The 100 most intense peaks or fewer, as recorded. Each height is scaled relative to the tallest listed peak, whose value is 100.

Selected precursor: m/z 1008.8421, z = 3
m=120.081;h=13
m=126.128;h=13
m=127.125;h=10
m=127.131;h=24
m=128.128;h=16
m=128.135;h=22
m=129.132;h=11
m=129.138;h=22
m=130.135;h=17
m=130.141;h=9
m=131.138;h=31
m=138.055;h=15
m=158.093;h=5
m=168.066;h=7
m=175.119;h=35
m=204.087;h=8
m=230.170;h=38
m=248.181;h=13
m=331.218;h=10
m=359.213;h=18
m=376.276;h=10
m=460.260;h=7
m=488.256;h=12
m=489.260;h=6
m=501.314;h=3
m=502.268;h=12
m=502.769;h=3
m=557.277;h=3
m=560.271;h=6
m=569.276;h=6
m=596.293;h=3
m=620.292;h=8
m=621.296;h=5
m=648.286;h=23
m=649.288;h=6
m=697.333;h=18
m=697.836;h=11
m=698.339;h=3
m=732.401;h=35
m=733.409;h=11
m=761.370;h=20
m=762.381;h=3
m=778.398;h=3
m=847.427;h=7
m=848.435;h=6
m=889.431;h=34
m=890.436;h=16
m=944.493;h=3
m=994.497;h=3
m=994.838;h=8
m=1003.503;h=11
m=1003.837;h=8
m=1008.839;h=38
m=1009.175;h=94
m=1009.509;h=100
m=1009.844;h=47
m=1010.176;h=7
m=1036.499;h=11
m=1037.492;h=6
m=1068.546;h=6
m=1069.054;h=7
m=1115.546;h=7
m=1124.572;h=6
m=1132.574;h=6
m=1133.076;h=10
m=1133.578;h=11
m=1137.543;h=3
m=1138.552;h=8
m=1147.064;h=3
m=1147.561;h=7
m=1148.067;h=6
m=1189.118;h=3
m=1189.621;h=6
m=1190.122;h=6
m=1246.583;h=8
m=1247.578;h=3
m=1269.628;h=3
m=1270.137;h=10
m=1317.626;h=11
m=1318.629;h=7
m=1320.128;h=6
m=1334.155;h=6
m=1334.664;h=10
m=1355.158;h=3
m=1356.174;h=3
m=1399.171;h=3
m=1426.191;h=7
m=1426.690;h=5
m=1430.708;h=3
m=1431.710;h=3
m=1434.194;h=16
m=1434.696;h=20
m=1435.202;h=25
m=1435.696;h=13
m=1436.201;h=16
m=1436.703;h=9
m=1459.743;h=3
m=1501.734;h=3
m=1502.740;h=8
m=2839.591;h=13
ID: [+229.1629]-EEC[+57.0215]LQFTANALALAMERDGSSGGVIR
Probability: 99%
Chemical formula: C124[13C]4H211N36[15N]O43S2 | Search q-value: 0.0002 | Observed mass: 3023.504 Da | Order taken from the database: A8-M15, G19-S21, G22-I25
Peaks accounted for: immonium F 120.081, reporter ion 126.128, reporter ion 127.125, reporter ion 127.131, reporter ion 128.128, reporter ion 128.135, reporter ion 129.132, reporter ion 129.138, reporter ion 130.135, reporter ion 130.141, reporter ion 131.138, y1-17 158.093, y1 175.119, cleaved tag 230.170, a1 331.218, b1 359.213, a2 460.260, b2 488.256, b2 13C 489.260, y5 501.314, y10(2+) 502.268, y10(2+) 13C 502.769, a3 620.292, a3 13C 621.296, b3 648.286, b3 13C 649.288, y8 732.401, y8 13C 733.409, b4 761.370, y9 847.427, y9 13C 848.435, b5 889.431, b5 13C 890.436, y19(2+) 944.493, prec(3+) 1008.839, prec(3+) 13C 1009.175, prec(3+) 13C2 1009.509, prec(3+) 13C3 1009.844, b6 1036.499, y21(2+) 1068.546, y21(2+) 13C 1069.054, y11-17 1115.546, y11 1132.574, b7 1137.543, b18-17(2+) 1138.552, b18(2+) 1147.064, b18(2+) 13C 1147.561, b18(2+) 13C2 1148.067, y23(2+) 1189.118, y23(2+) 13C 1189.621, y23(2+) 13C2 1190.122, y12-17 1246.583, y12-17 13C 1247.578, y13-17 1317.626, y13-17 13C 1318.629, y14-17 1430.708, y14-17 13C 1431.710, y15-17 1501.734

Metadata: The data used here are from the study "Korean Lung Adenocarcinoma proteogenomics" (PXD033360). The origin of the sample is Homo sapiens. Conditions of this sample: material: lung tissue; clinical group: never-smoker lung adenocarcinoma without EGFR or ALK alteration; extract: tryptic peptides, high-pH reversed-phase fraction, global proteome; fraction: 19. The peptides come from proteins digested with trypsin. MS instrument: Q Exactive | fragmentation: HCD.